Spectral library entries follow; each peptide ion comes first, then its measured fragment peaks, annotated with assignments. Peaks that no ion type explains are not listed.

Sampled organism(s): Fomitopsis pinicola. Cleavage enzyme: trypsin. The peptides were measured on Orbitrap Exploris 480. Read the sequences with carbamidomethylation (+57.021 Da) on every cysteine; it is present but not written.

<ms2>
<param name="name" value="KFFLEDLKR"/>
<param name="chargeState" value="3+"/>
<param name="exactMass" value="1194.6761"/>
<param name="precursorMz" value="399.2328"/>
<mass>120.081 175.119 208.653 303.214 534.302 660.365 773.445</mass>
<rel>100.0 10.3 9.1 5.6 2.9 4.4 8.0</rel>
<annotation>"imm. F" "y_1" "y_3++" "y_2" "y_8++" "y_5" "y_6"</annotation>
</ms2>
How sure: near certain, 99%

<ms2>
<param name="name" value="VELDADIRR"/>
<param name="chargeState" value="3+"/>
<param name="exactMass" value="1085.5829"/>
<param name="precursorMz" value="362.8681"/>
<mass>175.119 201.123 222.656 229.119 315.688 373.201 427.277 429.742 485.256 494.265 542.301 613.341 728.372</mass>
<rel>42.9 60.9 100.0 33.8 63.7 20.1 8.4 66.1 30.6 62.6 9.6 6.6 13.9</rel>
<annotation>"y_1" "a_2" "y_3++" "b_2" "y_5++" "y_6++" "y_3-NH3" "y_7++" "y_8-H2O++" "y_8++" "y_4-NH3" "y_5-NH3" "y_6-NH3"</annotation>
</ms2>
How sure: near certain, 99%

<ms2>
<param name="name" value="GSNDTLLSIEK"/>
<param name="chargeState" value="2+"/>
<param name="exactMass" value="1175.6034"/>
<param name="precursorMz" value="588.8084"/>
<mass>127.050 129.102 130.087 145.061 147.112 258.145 276.156 330.167 331.124 374.128 389.240 475.175 476.273 702.440 803.488 900.497 918.504 1015.531 1032.559</mass>
<rel>13.8 55.6 32.9 47.6 69.6 54.4 55.9 21.6 16.0 12.4 27.7 11.8 100.0 81.0 74.0 17.0 58.2 13.2 26.6</rel>
<annotation>"b_2-H2O" "y_1-H2O" "y_1-NH3" "b_2" "y_1" "y_2-H2O" "y_2" "internal DTL" "internal NDT" "b_4" "y_3" "b_5" "y_4" "y_6" "y_7" "y_8-H2O" "y_8" "y_9-NH3" "y_9"</annotation>
</ms2>
How sure: near certain, 99%